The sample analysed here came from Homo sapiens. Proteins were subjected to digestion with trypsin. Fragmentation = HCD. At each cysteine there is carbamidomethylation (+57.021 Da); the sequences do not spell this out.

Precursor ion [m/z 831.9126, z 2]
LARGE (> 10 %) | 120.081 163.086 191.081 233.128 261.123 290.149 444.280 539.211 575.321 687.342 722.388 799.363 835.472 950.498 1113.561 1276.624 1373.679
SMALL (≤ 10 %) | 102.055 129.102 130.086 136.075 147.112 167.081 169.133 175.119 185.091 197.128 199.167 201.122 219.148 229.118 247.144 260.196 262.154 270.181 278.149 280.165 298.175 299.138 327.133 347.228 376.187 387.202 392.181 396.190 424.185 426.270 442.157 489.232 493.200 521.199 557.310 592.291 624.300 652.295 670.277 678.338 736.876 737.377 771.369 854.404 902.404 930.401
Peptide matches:
1) [Carbamyl]-FVPYYDLFMPSLK - 70%
2) [Carbamyl]-FVPYYDIFMPSLK - 30%
Mass alone cannot separate the I and L versions.
Neutral mass: 1661.811 Da
Interpreted peaks (top candidate):
120.081	immonium F
129.102	y1-H2O
130.086	y1-NH3
136.075	immonium Y
147.112	y1
163.086	a1
167.081	int. PS-H2O
169.133	int. VP-CO
185.091	int. PS
191.081	b1
197.128	int. VP
201.122	int. SL
229.118	int. DL
233.128	int. PY-CO
260.196	y2
261.123	int. PY
262.154	a2
280.165	int. PSL-H2O
290.149	b2
298.175	int. PSL
299.138	int. YY-CO
327.133	int. YY
347.228	y3
376.187	int. DLF
387.202	b3
392.181	int. YDL
424.185	int. PYY
426.270	y4-H2O
442.157	int. YYD
444.280	y4
539.211	int. PYYD
557.310	y5-H2O
575.321	y5
652.295	int. PYYDL
678.338	y11-H2O++
687.342	y11++
722.388	y6
736.876	y12++
737.377	y12++ M+1
799.363	int. PYYDLF
835.472	y7
950.498	y8
1113.561	y9
1276.624	y10
1373.679	y11